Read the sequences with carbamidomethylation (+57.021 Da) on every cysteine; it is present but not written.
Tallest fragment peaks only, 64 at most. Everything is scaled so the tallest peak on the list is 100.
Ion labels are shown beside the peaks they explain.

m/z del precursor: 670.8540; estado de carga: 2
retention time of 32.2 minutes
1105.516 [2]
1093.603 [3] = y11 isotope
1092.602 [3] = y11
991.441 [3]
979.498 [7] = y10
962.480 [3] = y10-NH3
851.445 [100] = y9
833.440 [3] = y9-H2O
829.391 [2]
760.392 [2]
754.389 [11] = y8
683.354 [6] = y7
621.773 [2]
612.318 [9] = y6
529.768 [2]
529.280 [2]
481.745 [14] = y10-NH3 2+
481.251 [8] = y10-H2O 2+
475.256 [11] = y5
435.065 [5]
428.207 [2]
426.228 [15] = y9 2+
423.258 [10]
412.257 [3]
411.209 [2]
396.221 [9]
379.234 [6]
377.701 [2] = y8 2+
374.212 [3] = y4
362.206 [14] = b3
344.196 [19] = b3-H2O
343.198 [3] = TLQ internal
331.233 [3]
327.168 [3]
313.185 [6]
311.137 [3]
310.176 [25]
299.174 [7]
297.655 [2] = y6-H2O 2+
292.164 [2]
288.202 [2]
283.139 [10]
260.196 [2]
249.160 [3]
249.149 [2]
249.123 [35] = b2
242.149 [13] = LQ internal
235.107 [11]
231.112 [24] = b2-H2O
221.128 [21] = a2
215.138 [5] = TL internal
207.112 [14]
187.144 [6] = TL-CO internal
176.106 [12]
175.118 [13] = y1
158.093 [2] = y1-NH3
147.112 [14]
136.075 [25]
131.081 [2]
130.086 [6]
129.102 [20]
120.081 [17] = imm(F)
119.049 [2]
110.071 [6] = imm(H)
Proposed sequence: FTLQPAAHTGAAR (confidence 99%)
Modifications: none
Calculated mass: 1339.6997 Da
Bonds covered: 9 of 12
Protein: Interleukin-1 receptor type 2 (IL1R2, P27930)
Organism: Homo sapiens
Observed mass: 1339.693 Da

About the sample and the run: Sample species: Homo sapiens. The peptide ions were fragmented by HCD.